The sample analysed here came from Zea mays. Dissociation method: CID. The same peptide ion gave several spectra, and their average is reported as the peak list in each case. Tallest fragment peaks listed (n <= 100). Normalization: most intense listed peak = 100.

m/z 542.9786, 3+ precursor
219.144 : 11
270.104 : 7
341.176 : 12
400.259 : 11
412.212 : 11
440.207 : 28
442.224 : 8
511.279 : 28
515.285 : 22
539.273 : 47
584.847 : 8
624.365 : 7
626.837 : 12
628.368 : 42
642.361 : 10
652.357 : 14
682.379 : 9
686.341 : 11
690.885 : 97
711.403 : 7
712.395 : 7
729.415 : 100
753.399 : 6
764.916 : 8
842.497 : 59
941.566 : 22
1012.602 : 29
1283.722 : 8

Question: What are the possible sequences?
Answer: VFPN[+0.9840]GVAVITLDRPK
Chance of being right: 99%

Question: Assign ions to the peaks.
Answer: y3 +RPK = 400.259, y4 +D = 515.285, y5 +L = 628.368, y6 +T = 729.415, y7 +I = 842.497, y8 +V = 941.566, y9 +A = 1012.602, y11++ +GV = 584.847, y12 +N[+0.9840] = 1283.722, y12++ = 642.361, y13++ +P = 690.885, b7 = 686.341, y6-H2O = 711.403, y6-NH3 = 712.395, y13-NH3++ = 682.379, a2 = 219.144, internal PN[+0.9840]G = 270.104, internal PN[+0.9840]GVA = 440.207, internal PN[+0.9840]GVAV = 539.273

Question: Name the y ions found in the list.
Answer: y3, y4, y5, y6, y7, y8, y9, y11, y12 and y13.